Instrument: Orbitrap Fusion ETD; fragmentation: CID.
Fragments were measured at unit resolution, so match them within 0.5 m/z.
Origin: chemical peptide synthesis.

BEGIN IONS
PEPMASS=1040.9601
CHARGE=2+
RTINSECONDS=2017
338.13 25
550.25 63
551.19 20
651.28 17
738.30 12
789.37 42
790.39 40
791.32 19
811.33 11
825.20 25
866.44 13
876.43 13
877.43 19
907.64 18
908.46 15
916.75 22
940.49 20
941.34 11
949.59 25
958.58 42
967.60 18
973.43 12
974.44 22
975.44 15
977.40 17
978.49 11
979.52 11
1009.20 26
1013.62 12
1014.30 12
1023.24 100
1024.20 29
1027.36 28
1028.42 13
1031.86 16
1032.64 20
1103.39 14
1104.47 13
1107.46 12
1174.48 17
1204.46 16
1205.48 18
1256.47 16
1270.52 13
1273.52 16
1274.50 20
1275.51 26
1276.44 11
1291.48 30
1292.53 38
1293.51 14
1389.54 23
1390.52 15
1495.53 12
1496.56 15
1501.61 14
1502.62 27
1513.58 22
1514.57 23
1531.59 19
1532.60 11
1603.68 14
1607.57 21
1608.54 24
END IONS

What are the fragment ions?
338.13 [y2 +YR], 550.25 [y4 +PD], 651.28 [y5 +T], 738.30 [y6 +S], 825.20 [y7 +S], 940.49 [y8 +D], 1027.36 [y9 +S], 1174.48 [y10 +F], 1275.51 [y11 +T], 1389.54 [y12 +N], 1607.57 [y14 +SM], 1256.47 [b12], 1531.59 [b15 +SST], 1502.62 [y13-H2O], 789.37 [b8-NH3], 1513.58 [b15-H2O], 1514.57 [b15-NH3], 1031.86 [precursor-H2O(2+)], 551.19 [y4 isotope], 941.34 [y8 isotope], 1028.42 [y9 isotope], 1276.44 [y11 isotope], 1390.52 [y12 isotope], 1532.60 [b15 isotope], 1608.54 [y14 isotope]

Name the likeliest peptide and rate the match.
LSSSVSMNTFSDSSTPDYR
Chance of being right: 0.99
Competing matches: none

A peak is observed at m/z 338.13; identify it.
It is y2 at m/z 338.13: the last 2 residues (YR), charge 1+.

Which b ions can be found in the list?
b12 and b15.

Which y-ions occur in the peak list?
y2, y4, y5, y6, y7, y8, y9, y10, y11, y12 and y14.